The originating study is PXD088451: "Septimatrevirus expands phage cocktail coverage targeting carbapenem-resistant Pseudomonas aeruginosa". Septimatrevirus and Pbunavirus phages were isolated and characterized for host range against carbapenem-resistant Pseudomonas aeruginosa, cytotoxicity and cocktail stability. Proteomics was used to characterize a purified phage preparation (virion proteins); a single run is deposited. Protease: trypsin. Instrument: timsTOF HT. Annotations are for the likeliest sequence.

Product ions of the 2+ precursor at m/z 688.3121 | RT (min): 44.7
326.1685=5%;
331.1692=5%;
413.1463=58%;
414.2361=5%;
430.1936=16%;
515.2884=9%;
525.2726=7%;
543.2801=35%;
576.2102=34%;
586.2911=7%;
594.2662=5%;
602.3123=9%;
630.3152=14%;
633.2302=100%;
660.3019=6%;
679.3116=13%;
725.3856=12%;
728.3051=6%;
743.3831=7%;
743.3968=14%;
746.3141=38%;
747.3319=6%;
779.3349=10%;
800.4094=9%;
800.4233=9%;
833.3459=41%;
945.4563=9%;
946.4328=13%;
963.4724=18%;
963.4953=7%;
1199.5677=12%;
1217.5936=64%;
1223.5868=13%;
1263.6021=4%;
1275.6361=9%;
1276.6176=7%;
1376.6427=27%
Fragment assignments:
y3+: 413.1463
b4+: 430.1936
b5-H2O+: 525.2726
b5+: 543.2801
y4+: 576.2102
a6+: 602.3123
b6+: 630.3152
y5+: 633.2302
precursor-H2O++: 679.3116
b7-H2O+: 725.3856
y6-H2O+: 728.3051
b7+: 743.3968
y6+: 746.3141
b8+: 800.4094
y7+: 833.3459
y8+: 946.4328
b9+: 963.4724
Best match: GKEDLSLGYSC[+47.9847]R
Confidence in the match: probable, 85%
Runners-up: n/a
Modified residues: trioxidation on C11 | Calculated mass: 1374.6085 Da | Precursor mass error: +0.8 ppm | Intensity explained: 66% | Backbone bonds with an ion: 6 of 11 | From protein: Virion protein (A0A6M4B745)